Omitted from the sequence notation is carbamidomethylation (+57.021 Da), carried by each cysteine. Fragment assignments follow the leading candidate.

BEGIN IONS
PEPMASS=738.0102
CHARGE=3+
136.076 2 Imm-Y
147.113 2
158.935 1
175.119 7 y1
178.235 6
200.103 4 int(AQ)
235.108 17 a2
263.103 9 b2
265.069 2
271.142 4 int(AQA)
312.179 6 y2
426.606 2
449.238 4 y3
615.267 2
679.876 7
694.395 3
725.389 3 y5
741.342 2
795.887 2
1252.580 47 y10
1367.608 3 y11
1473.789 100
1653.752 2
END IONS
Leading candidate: DFAQAAQLDPNNSDIYHHR
Match confidence: 0.90
Mods: none
Calculated mass: 2211.0093 Da
Explained intensity: 44%
Bonds covered: 7 of 18
Protein: Mitochondrial import receptor subunit TOM70 (LOC113497203, A0A7E5VVS0)
Protein positions: 328-346
Taxon: Trichoplusia ni
Order not shown by the fragments: D1-F2, A3-L8, P10-D14, I15-Y16

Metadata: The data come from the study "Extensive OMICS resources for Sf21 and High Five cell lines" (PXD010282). Species listed for the study: Spodoptera frugiperda and Trichoplusia ni. Conditions of this sample: strain: High Five; material: cells; extract: tryptic peptides, high pH reversed-phase prefractionated; method: MaxQuant Andromeda peak list, HCD FTMS. Cleavage enzyme: trypsin. Note that fragments of known charge are reported as if singly charged.